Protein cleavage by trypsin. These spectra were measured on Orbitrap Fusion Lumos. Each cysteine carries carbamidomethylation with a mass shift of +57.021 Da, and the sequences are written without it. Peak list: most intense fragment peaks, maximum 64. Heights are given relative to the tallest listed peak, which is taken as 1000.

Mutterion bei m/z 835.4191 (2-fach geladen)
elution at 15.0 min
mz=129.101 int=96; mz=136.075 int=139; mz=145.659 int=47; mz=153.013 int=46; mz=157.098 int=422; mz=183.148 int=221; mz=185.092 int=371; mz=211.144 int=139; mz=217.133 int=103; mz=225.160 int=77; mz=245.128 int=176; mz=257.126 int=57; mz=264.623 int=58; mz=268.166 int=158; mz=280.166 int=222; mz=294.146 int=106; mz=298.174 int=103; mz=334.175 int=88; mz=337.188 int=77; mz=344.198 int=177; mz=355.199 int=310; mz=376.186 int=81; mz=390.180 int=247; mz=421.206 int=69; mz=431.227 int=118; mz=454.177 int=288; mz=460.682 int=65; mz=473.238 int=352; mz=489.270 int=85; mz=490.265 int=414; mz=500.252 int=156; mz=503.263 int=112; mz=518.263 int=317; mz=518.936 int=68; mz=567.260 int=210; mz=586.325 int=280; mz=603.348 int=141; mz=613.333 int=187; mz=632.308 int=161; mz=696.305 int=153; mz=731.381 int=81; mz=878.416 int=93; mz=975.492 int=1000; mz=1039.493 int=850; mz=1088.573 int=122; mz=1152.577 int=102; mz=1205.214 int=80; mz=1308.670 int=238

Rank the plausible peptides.
SPIGYLPFVEICM[Oxidation]K
P(correct): 0.99

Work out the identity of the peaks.
- 129.101: y_1-H2O+
- 136.075: imm Y
- 157.098: a_2+
- 183.148: PI-CO internal
- 185.092: b_2+
- 211.144: PI internal
- 217.133: PF-CO internal
- 245.128: PF internal
- 268.166: PIG internal
- 280.166: b_3-H2O+
- 294.146: y_2+
- 298.174: b_3+
- 334.175: IGY internal
- 337.188: b_4-H2O+
- 344.198: PFV internal
- 355.199: b_4+
- 376.186: FVE internal
- 390.180: y_3-CH4SO+
- 431.227: PIGY internal
- 454.177: y_3+
- 473.238: PFVE internal
- 489.270: FVEI internal
- 490.265: a_5+
- 500.252: b_5-H2O+
- 503.263: y_4-CH4SO+
- 518.263: b_5+
- 567.260: y_4+
- 586.325: PFVEI internal
- 613.333: b_6-H2O+
- 632.308: y_5-CH4SO+
- 696.305: y_5+
- 975.492: y_8-CH4SO+
- 1039.493: y_8+
- 1088.573: y_9-CH4SO+
- 1152.577: y_9+
- 1308.670: y_11-CH4SO+

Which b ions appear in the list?
b2, b3, b4 and b5.

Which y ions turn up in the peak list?
y2, y3, y4, y5, y8 and y9.

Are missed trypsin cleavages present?
Count: 0.

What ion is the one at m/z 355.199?
The peak at m/z 355.199 is b_4+: the first 4 residues (SPIG), charge 1+.